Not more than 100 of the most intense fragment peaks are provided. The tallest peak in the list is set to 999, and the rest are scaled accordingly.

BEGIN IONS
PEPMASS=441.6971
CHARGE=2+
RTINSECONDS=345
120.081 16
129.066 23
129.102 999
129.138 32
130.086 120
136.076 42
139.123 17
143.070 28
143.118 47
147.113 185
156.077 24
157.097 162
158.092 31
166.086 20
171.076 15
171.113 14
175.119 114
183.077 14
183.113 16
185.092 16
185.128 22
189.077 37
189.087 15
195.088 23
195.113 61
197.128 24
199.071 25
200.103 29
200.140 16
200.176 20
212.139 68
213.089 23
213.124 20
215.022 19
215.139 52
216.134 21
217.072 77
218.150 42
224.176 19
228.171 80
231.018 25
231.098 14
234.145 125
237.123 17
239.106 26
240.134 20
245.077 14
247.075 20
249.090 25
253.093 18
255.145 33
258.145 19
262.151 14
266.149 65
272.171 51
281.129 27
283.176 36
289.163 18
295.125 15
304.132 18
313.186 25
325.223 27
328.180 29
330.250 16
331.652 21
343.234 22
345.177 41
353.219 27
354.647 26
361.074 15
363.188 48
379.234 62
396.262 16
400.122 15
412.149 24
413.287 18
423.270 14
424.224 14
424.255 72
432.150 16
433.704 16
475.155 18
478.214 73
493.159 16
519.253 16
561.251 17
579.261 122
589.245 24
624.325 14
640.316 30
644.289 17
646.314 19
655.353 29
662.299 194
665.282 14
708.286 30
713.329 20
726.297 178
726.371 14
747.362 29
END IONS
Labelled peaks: y1 +K (147.113) | y2 +S (234.145) | y3 +E (363.188) | y4 +D (478.214) | y5 +T (579.261) | y6 +M(+15.99) (726.297) | b2 +GV (157.097) | b3 +M(+15.99) (304.132) | y1-NH3 (130.086) | y2-H2O (216.134) | y3-H2O (345.177) | y4-NH3++ (231.098) | y5-H2O (561.251) | y5-H2O++ (281.129) | y6-CH4SO (662.299) | y6-H2O (708.286) | y6-H2O++ (354.647) | b3-CH4SO (240.134) | a2 (129.102) | int. DE (245.077) | int. M(+15.99)T (249.090) | int. M(+15.99)TDE (493.159)
Peptide matches:
* GVM(+15.99)TDESK 0.99
Modified residues: oxidation on M3
Molecular formula: C34H59N9O16S
Monoisotopic mass: 881.3800 Da
Intensity explained: 53%
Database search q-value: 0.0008
Organism: Homo sapiens
Measured neutral mass: 881.380 Da
Order not fixed by the main ion series: G1-V2

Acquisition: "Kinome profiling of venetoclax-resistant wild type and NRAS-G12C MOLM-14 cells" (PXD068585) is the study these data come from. Species: Homo sapiens. The proteins underwent trypsin digestion. Instrument = Q Exactive HF; fragmentation = HCD.